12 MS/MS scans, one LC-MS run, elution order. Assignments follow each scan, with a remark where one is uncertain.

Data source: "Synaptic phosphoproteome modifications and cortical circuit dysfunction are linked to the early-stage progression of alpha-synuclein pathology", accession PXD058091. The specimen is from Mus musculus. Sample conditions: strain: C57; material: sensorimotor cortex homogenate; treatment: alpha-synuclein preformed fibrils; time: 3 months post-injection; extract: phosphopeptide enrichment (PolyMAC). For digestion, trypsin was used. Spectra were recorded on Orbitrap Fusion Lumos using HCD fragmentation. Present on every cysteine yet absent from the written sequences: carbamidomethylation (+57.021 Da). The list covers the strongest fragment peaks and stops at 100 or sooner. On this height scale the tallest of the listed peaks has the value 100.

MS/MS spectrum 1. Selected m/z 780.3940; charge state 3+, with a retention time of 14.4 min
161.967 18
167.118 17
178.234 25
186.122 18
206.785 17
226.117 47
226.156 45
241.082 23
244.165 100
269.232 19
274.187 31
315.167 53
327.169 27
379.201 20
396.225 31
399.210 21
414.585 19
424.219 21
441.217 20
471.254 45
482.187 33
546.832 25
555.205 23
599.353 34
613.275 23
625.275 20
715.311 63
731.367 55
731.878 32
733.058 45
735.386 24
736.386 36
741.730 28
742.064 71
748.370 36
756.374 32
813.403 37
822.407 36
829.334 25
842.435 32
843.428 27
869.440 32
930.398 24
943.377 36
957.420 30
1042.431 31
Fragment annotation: y2-H2O at 226.16 | y2 at 244.17 | b3 at 315.17 | b5 at 471.25 | b6 at 599.35 | b14++ at 735.39 | b16-H2O++ at 813.40 | b16++ at 822.41
Leading candidate: KADGVKPQTNSTKNSSAITS[Phospho]PK (possible); KADGVKPQTNSTKNSS[Phospho]AITSPK (unlikely); KADGVKPQTNSTKNSSAIT[Phospho]SPK (unlikely); KADGVKPQTNSTKNS[Phospho]SAITSPK (unlikely)
Same sequence; the site is what is uncertain.

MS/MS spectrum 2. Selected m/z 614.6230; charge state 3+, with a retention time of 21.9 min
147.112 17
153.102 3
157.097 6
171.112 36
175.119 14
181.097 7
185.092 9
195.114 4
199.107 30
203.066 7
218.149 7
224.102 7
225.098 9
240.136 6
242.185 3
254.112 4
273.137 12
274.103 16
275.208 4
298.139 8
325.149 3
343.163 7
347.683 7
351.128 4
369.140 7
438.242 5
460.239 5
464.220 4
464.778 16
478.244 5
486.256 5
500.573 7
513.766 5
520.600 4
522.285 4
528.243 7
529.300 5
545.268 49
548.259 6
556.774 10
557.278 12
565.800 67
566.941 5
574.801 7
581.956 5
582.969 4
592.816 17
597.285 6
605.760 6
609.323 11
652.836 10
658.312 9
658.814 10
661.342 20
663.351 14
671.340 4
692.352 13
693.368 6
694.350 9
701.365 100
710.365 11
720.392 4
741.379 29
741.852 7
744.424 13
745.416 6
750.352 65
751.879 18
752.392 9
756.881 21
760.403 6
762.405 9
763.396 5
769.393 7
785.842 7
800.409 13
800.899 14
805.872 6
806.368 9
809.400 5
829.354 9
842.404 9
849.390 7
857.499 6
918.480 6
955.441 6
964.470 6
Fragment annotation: y1 at 175.12 | b3-H2O at 224.10 | y5++ at 273.14 | internal-GSE at 274.10 | b4-H2O at 325.15 | b4 at 343.16 | internal-PSPR at 438.24 | y5-NH3 at 528.24 | y5 at 545.27 | p-H3PO4+++ at 581.96 | y12-H3PO4++ at 609.32 | y13-H3PO4++ at 652.84 | y12++ at 658.31 | y12++ iso1 at 658.81 | y14-H3PO4++ at 701.37 | y7 at 741.38 | y14-NH3++ at 741.85 | y14++ at 750.35 | y15-H3PO4++ at 751.88 | y16-H3PO4++ at 800.41 | y16++ at 849.39 | y10-H3PO4 at 964.47
Leading candidate: GSPTPSPRPGS[Phospho]PVPGSER (confident)
Molecular formula: C74H121N24O29P | Precursor mass error: +0.2 ppm | Explained intensity: 40%

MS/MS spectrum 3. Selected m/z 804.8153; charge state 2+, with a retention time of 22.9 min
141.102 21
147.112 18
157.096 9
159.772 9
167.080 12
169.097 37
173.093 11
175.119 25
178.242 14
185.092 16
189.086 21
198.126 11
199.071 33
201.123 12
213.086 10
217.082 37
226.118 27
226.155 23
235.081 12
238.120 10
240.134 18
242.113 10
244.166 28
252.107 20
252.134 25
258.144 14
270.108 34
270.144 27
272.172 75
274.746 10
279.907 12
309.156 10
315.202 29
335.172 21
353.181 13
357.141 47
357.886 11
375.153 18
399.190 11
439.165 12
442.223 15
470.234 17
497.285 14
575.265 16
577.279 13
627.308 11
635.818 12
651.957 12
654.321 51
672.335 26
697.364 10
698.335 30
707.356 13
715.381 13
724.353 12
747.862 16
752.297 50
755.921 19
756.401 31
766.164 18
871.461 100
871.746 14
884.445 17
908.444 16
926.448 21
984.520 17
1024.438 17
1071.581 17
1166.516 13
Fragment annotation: y1 at 175.12 | a2 at 189.09 | b2-H2O at 199.07 | b2 at 217.08 | b3-H2O at 270.11 | y2 at 272.17 | b4-H2O at 357.14 | b4 at 375.15 | y3 at 439.17 | y6-H3PO4 at 654.32 | y6 at 752.30
Leading candidate: DTASLS[Phospho]TTPSES[Phospho]PR (possible); DTASLST[Phospho]TPSES[Phospho]PR (unlikely); DTASLSTT[Phospho]PSES[Phospho]PR (unlikely); DTAS[Phospho]LSTTPSES[Phospho]PR (unlikely)
Same sequence; the site is what is uncertain.

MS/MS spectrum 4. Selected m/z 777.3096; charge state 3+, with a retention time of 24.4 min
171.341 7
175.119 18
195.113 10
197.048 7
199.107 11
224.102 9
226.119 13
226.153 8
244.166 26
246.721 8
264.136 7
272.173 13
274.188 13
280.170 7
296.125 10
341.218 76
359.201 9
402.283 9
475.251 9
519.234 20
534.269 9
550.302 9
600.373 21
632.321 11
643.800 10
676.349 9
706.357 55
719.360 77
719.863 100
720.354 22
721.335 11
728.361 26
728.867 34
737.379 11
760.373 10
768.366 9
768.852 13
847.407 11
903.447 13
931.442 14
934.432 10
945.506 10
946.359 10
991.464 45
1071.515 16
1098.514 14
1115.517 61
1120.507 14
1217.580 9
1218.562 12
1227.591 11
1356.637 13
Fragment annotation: y1 at 175.12 | y2 at 272.17 | y3 at 359.20 | y4 at 519.23 | y5 at 632.32 | y12-H3PO4++ at 643.80 | y6 at 760.37 | y7 at 847.41 | y8 at 934.43 | b11 at 946.36 | y9 at 991.46 | y10 at 1120.51 | y11 at 1217.58
Leading candidate: ASGSGSCNAPGS[Phospho]PEGSSQLCSPR (probable)
Molecular formula: C86H141N30O40PS2 | Precursor mass error: -1.3 ppm | Explained intensity: 19%

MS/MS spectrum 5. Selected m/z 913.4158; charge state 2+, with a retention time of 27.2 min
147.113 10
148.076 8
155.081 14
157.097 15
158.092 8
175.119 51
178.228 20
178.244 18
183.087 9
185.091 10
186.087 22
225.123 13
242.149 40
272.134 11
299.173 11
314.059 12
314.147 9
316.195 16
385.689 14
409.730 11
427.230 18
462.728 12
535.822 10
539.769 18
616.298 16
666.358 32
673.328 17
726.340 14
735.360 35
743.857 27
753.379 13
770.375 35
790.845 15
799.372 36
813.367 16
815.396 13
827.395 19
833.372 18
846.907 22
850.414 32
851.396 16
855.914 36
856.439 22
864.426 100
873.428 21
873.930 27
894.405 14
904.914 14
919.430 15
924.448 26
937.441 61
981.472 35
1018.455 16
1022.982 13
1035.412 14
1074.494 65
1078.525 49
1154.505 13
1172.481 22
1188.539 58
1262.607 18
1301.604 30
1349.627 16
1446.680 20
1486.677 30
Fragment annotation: y1-NH3 at 158.09 | y1 at 175.12 | internal-QG at 186.09 | b2-NH3 at 225.12 | b2 at 242.15 | b3 at 299.17 | internal-QGQ at 314.15 | b4 at 427.23 | y5 at 666.36 | y13-H3PO4++ at 743.86 | y6 at 753.38 | y7-H2O at 850.41 | y7-NH3 at 851.40 | p-H3PO4++ at 864.43 | p-NH3++ at 904.91 | y8-H3PO4 at 937.44 | y8 at 1035.41 | y9-H3PO4 at 1074.49 | y9 at 1172.48 | y10-H3PO4 at 1188.54
Leading candidate: IQGQLNHS[Phospho]DSSQYIR (likely); IQGQLNHSDS[Phospho]SQYIR (unlikely)
Same sequence; the site is what is uncertain.

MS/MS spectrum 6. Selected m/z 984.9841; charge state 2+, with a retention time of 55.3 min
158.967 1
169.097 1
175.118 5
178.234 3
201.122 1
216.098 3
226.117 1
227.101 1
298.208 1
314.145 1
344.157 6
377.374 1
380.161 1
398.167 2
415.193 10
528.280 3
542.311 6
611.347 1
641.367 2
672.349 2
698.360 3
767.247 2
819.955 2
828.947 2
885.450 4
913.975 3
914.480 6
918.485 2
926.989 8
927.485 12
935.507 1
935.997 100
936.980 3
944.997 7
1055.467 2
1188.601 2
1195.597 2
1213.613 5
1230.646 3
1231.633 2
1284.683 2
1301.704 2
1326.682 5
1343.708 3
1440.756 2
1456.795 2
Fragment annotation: y1 at 175.12 | internal-LS at 201.12 | b2 at 216.10 | internal-NQA at 314.15 | b3 at 344.16 | b4-NH3 at 398.17 | b4 at 415.19 | b5 at 528.28 | y4 at 542.31 | b6 at 641.37 | p-H3PO4++ at 936.00 | y10-H3PO4 at 1230.65 | y11-H3PO4 at 1343.71 | y12-H3PO4 at 1456.80
Leading candidate: TNQAILSQLYQS[Phospho]PNRR (probable)
Molecular formula: C80H134N27O29P | Precursor mass error: -2.1 ppm | Explained intensity: 61%

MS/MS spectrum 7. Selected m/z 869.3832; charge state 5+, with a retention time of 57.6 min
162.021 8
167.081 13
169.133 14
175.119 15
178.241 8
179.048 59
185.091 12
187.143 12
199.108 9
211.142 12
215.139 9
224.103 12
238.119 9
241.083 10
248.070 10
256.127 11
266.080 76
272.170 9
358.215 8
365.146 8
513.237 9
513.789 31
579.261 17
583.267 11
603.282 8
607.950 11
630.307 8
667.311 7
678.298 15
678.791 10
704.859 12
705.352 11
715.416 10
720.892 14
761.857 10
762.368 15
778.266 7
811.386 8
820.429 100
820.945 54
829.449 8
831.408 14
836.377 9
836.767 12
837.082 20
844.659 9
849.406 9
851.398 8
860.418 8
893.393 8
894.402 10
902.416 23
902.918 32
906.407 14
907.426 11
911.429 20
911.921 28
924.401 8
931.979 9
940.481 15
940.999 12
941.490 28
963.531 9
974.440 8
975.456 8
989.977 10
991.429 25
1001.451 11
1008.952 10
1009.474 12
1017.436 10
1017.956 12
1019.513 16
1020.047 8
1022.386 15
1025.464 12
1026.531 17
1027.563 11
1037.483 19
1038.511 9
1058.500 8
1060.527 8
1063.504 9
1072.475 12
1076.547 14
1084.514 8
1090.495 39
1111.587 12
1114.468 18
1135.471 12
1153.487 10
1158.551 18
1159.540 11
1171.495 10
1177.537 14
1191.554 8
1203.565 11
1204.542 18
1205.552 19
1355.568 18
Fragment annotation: y1 at 175.12 | b3-H2O at 238.12 | b3 at 256.13 | y2 at 272.17 | y6++ at 358.22 | y9++ at 513.79 | y16+++ at 607.95 | y6 at 715.42 | y13++ at 761.86 | y16-H2O++ at 902.42 | y16-NH3++ at 902.92 | y16++ at 911.43 | y18-NH3++ at 1008.95
Leading candidate: APSDDGS[Phospho]LKSSS[Phospho]PTSHWKPLAPDPSDDEHDPVDSISRPR (unlikely); APSDDGSLKS[Phospho]SS[Phospho]PTSHWKPLAPDPSDDEHDPVDSISRPR (unlikely); APSDDGSLKSS[Phospho]S[Phospho]PTSHWKPLAPDPSDDEHDPVDSISRPR (unlikely); APSDDGSLKSSS[Phospho]PTS[Phospho]HWKPLAPDPSDDEHDPVDSISRPR (unlikely)
Same sequence; the site is what is uncertain.

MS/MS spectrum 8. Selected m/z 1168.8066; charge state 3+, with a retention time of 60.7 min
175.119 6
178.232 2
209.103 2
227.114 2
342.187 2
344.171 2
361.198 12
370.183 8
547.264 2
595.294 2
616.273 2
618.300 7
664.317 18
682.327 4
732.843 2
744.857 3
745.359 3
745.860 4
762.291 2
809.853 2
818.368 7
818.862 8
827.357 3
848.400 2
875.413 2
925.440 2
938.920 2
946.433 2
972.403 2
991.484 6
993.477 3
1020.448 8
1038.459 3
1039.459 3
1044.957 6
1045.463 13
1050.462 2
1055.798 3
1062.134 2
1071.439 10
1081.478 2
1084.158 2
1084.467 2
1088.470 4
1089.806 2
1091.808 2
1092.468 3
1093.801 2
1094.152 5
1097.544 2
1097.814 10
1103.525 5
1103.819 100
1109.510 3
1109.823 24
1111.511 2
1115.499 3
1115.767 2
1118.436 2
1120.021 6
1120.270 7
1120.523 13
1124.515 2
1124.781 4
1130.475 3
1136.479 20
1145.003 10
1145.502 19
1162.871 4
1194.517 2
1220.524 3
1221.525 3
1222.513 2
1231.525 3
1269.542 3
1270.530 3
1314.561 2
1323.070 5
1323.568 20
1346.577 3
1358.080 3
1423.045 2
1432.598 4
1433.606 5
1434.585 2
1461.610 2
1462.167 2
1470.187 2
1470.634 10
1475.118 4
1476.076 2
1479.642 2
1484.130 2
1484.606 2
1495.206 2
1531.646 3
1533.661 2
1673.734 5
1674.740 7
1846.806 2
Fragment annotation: y1 at 175.12 | y2-NH3 at 344.17 | y2 at 361.20 | b4-H3PO4 at 370.18 | y4 at 547.26 | b6-H3PO4 at 595.29 | y5 at 618.30 | b7-H3PO4 at 762.29 | y7 at 818.37 | y8 at 946.43 | y18++ at 1044.96 | y18++ iso1 at 1045.46 | y9-NH3 at 1092.47 | y9 at 1109.51 | b21++ at 1118.44 | y20-NH3++ at 1136.48 | y20++ at 1145.00 | y20++ iso1 at 1145.50 | y22-NH3++ at 1222.51 | y10 at 1269.54 | y24-NH3++ at 1314.56 | y24++ at 1323.07 | y11 at 1432.60 | y11 iso1 at 1433.61 | y26-H2O++ at 1461.61 | y12 at 1531.65 | y14 at 1673.73 | y14 iso1 at 1674.74
Leading candidate: S[Phospho]GSRPQS[Phospho]PSGDAESRGDAAVYCYQAEAGEWR (likely); SGS[Phospho]RPQS[Phospho]PSGDAESRGDAAVYCYQAEAGEWR (unlikely); S[Phospho]GSRPQSPS[Phospho]GDAESRGDAAVYCYQAEAGEWR (unlikely)
Same sequence; the site is what is uncertain.

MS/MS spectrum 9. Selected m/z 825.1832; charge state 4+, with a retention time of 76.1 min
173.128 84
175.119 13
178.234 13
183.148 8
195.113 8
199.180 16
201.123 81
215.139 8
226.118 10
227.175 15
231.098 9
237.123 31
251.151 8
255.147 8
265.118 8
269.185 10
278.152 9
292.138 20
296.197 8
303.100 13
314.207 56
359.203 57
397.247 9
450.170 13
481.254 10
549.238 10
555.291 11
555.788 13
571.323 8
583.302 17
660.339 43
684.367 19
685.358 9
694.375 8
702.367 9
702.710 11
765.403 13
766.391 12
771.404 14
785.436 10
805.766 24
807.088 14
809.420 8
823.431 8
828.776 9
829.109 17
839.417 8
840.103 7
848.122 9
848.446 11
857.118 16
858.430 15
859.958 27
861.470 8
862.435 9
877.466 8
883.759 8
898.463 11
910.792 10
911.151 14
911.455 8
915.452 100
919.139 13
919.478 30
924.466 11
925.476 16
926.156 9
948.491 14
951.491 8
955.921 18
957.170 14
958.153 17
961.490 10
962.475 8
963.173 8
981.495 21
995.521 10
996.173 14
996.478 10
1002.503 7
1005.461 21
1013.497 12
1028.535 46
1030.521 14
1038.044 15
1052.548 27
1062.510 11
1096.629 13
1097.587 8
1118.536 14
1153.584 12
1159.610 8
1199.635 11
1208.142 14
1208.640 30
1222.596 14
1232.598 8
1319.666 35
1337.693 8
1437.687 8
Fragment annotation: a2 at 173.13 | y1 at 175.12 | internal-LI-CO at 199.18 | b2 at 201.12 | internal-LT at 215.14 | internal-LI at 227.18 | internal-HL at 251.15 | y2-NH3 at 255.15 | internal-PGH at 292.14 | b3-H2O at 296.20 | b3 at 314.21 | y3 at 359.20 | y11++ at 583.30 | y13++ at 660.34 | y6 at 684.37 | y15++ at 765.40 | y7 at 771.40 | b8-H3PO4 at 785.44 | y23+++ at 805.77 | y8 at 858.43 | y9 at 915.45 | b17-H2O++ at 924.47 | y10 at 1028.54 | y20++ at 1052.55 | b11-H3PO4 at 1096.63 | y22++ at 1159.61 | y23-NH3++ at 1199.64 | y23++ at 1208.14 | y23++ iso1 at 1208.64 | y13 at 1319.67
Leading candidate: SLILTSTS[Phospho]PTLPRPHSPLPGHLGSSPLDSPR (possible); SLILTS[Phospho]TSPTLPRPHSPLPGHLGSSPLDSPR (unlikely); SLILTST[Phospho]SPTLPRPHSPLPGHLGSSPLDSPR (unlikely); SLILT[Phospho]STSPTLPRPHSPLPGHLGSSPLDSPR (unlikely)
Same sequence; the site is what is uncertain.

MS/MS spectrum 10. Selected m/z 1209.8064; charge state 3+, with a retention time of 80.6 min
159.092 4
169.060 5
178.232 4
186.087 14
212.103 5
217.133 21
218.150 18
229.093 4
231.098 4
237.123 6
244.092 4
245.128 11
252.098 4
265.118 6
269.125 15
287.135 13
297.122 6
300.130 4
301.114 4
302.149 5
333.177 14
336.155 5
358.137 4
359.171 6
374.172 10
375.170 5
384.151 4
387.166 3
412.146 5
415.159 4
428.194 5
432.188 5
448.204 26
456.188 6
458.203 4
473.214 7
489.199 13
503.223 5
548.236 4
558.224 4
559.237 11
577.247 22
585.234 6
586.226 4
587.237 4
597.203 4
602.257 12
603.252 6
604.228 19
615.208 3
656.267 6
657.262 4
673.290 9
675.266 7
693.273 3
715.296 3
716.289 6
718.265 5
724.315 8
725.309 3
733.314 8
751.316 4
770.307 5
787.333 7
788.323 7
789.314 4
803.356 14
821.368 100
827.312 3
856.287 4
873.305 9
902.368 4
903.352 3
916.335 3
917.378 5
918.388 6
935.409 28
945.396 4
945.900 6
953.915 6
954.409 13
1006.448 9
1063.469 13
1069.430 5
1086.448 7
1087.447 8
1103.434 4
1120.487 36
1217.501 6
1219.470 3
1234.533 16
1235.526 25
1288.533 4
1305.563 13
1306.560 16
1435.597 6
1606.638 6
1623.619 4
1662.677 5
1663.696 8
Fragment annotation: W immonium at 159.09 | b2-NH3 at 169.06 | b2 at 186.09 | internal-NP at 212.10 | internal-PF-CO at 217.13 | y2 at 218.15 | internal-GGN at 229.09 | internal-TE at 231.10 | internal-TY-CO at 237.12 | internal-NE at 244.09 | internal-PF at 245.13 | internal-TY at 265.12 | b3-H2O at 269.13 | b3 at 287.14 | internal-ANGG at 300.13 | internal-GNE at 301.11 | internal-PFG at 302.15 | y3 at 333.18 | internal-TYA at 336.16 | internal-GGNE at 358.14 | internal-NPF at 359.17 | internal-PFE at 374.17 | b4-H2O at 432.19 | y4 at 448.20 | internal-PFGGN at 473.21 | internal-PFED at 489.20 | b5-H2O at 503.22 | y5-H2O at 559.24 | y5 at 577.25 | internal-PFGGNE at 602.26 | internal-PFEDD at 604.23 | internal-PFEDDA at 675.27 | y6 at 724.32 | b7-H2O at 733.31 | y7 at 821.37 | y8-NH3 at 918.39 | y8 at 935.41 | y19-NH3++ at 945.40 | y19-NH3++ iso1 at 945.90 | y19++ at 953.92 | y19++ iso1 at 954.41 | y9 at 1006.45 | y10 at 1063.47 | y11 at 1120.49 | y12-NH3 at 1217.50 | y12 at 1234.53 | y13-NH3 at 1288.53 | y13 at 1305.56 | y13 iso1 at 1306.56 | b15-H3PO4 at 1623.62
Leading candidate: GQTYATEWS[Phospho]DDESGNPFGGNEANGGANPFEDDAK (possible); GQTYATEWSDDES[Phospho]GNPFGGNEANGGANPFEDDAK (unlikely); GQTYAT[Phospho]EWSDDESGNPFGGNEANGGANPFEDDAK (unlikely)
Same sequence; the site is what is uncertain.

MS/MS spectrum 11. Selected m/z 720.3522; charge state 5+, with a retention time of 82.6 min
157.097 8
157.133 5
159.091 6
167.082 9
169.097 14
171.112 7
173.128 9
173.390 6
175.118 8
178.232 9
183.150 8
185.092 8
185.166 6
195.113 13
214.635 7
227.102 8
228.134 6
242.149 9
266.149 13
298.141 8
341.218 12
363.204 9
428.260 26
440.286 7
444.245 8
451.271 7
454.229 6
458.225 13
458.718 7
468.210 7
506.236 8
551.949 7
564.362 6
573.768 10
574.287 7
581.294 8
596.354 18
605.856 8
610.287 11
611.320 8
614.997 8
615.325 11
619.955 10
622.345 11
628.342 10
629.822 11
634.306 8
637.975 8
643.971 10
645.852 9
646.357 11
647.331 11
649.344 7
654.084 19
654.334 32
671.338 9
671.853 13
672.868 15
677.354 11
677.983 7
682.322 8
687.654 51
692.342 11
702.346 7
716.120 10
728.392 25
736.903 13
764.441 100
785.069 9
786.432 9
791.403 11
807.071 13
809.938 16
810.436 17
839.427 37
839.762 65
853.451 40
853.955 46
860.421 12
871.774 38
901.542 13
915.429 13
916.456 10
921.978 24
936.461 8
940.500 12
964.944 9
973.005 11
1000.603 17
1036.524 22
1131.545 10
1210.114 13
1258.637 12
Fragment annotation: y1 at 175.12 | y4++ at 214.64 | y4 at 428.26 | y6 at 596.35 | b6-H3PO4 at 610.29 | y13++ at 622.35 | y14++ at 672.87 | y15-NH3++ at 728.39 | y15++ at 736.90 | y8 at 764.44 | y16++ at 786.43 | b17-H3PO4++ at 964.94
Leading candidate: SS[Phospho]PQLDPLRKS[Phospho]PTMEQAVQTASAHLPAPAPVGR (possible); S[Phospho]SPQLDPLRKS[Phospho]PTMEQAVQTASAHLPAPAPVGR (unlikely); SS[Phospho]PQLDPLRKSPT[Phospho]MEQAVQTASAHLPAPAPVGR (unlikely); S[Phospho]S[Phospho]PQLDPLRKSPTMEQAVQTASAHLPAPAPVGR (unlikely)
Same sequence; the site is what is uncertain.

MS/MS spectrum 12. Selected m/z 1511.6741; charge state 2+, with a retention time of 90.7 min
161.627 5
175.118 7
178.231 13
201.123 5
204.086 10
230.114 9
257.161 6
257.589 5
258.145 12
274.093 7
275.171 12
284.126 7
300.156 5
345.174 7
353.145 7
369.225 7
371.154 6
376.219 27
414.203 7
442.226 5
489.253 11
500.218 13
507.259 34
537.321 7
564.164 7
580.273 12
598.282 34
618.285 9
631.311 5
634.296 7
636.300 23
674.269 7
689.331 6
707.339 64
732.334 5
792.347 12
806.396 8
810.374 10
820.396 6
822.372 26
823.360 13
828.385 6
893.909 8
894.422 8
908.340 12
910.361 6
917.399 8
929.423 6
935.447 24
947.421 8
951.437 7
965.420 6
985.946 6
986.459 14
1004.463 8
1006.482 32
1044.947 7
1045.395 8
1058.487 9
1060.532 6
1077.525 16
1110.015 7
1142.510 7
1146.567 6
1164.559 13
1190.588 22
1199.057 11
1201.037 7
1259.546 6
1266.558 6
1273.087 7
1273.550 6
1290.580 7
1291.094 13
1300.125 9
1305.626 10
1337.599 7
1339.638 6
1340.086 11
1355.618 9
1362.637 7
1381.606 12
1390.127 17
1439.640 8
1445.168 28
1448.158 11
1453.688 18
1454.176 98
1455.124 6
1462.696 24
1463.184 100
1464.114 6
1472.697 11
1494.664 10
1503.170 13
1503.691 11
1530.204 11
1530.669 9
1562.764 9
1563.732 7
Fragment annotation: y2-H2O at 257.16 | y2-NH3 at 258.15 | y2 at 275.17 | internal-DLA at 300.16 | b3 at 345.17 | y3 at 376.22 | b4 at 442.23 | y4-H2O at 489.25 | y4 at 507.26 | b6-H3PO4 at 598.28 | y5-H2O at 618.29 | y5 at 636.30 | y6-H2O at 689.33 | y6 at 707.34 | b8-H3PO4 at 810.37 | y7 at 822.37 | b8 at 908.34 | y8 at 935.45 | b9-H3PO4 at 947.42 | y9 at 1006.48 | b9 at 1045.40 | y10 at 1077.53 | y11 at 1190.59 | y25-H3PO4++ at 1290.58 | y12 at 1305.63 | b14-H3PO4 at 1362.64 | p-H3PO4++ at 1462.70 | p-NH3++ at 1503.17
Leading candidate: KSEPSS[Phospho]PDHGSSAIEQDLAALDAEMTQK (likely); KSEPS[Phospho]SPDHGSSAIEQDLAALDAEMTQK (unlikely)
Same sequence; the site is what is uncertain.